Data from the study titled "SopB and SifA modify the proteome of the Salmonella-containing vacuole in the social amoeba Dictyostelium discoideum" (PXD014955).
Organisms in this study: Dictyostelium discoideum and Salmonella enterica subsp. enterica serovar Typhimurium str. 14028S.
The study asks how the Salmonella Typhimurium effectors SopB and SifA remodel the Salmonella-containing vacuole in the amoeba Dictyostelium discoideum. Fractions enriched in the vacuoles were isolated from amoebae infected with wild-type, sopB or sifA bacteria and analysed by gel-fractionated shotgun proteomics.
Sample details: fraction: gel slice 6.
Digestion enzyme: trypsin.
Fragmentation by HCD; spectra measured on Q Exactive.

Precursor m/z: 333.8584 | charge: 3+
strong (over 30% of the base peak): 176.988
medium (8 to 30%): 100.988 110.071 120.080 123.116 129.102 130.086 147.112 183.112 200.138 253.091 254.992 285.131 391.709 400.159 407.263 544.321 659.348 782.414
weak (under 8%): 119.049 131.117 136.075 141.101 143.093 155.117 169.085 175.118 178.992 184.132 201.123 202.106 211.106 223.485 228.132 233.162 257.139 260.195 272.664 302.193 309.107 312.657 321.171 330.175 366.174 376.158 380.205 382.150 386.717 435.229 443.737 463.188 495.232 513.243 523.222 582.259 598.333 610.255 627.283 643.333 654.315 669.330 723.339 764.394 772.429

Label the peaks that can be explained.
110.071 H immonium
120.080 F immonium
129.102 y_1-H2O+
130.086 y_1-NH3+
147.112 y_1+
200.138 a_2+
211.106 b_2-NH3+
228.132 b_2+
260.195 y_2+
272.664 y_4++
321.171 y_5-H2O++
330.175 y_5++
366.174 LDH internal
386.717 y_6++
400.159 DHF internal
407.263 y_3+
435.229 y_7-NH3++
443.737 y_7++
513.243 LDHF internal
544.321 y_4+
659.348 y_5+
723.339 b_6-NH3+
772.429 y_6+

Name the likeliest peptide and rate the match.
LNLDHFLK [very high]

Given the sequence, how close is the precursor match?
The error is -1.5 ppm, given a calculated m/z of 333.8589.

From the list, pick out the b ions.
b2.

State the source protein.
Phox domain-containing protein (vps5, Q86IF6, Dictyostelium discoideum), residues 505 to 512.